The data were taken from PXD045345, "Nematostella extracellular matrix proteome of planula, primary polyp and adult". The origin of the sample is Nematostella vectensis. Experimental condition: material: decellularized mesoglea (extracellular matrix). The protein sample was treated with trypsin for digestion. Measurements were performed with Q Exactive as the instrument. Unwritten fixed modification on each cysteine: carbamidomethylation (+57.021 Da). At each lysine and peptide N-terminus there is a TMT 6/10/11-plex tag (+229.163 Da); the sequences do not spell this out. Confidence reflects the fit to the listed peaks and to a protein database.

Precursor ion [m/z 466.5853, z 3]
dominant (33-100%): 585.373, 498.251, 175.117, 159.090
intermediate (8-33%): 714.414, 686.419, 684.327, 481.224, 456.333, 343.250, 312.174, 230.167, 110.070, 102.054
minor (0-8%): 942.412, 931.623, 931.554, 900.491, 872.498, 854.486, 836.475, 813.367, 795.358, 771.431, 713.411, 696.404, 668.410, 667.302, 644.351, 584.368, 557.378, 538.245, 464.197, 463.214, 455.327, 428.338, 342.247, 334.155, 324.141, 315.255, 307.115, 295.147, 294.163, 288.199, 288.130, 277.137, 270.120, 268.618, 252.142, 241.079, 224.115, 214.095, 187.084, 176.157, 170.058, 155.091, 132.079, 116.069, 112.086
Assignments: y1 +R (175.117); y2 +H (312.174); y3 +W (498.251); y4 +W (684.327); y5 +E (813.367); y6 +E (942.412); b1 +L (343.250); b2 +L (456.333); b3 +E (585.373); b4 +E (714.414); b5 +W (900.491); y2-H2O (294.163); y2-NH3 (295.147); y3-NH3 (481.224); y4-NH3 (667.302); y4-NH3 2+ (334.155); y5-H2O (795.358); b4-H2O (696.404); a1 (315.255); a2 (428.338); a3 (557.378); a4 (686.419); a5 (872.498); internal-WH (324.141); imm E (102.054); imm H (110.070); imm R-NH3 (112.086); imm W (159.090); whole tag (230.167)
Top hit: LLEEWWHR
How sure: 99%
Modifications: only the fixed ones; Formula: C64[13C]4H97N16[15N]O15; Calculated monoisotopic mass: 1396.7455 Da; Error: -8.1 ppm; Intensity explained: 89%; Protein match: DZIP3-like HEPN domain-containing protein (NEMVEDRAFT_v1g248040, A7SY36); Location: 261-268; Measured neutral mass: 1396.734 Da; Residues whose order the peaks leave open: none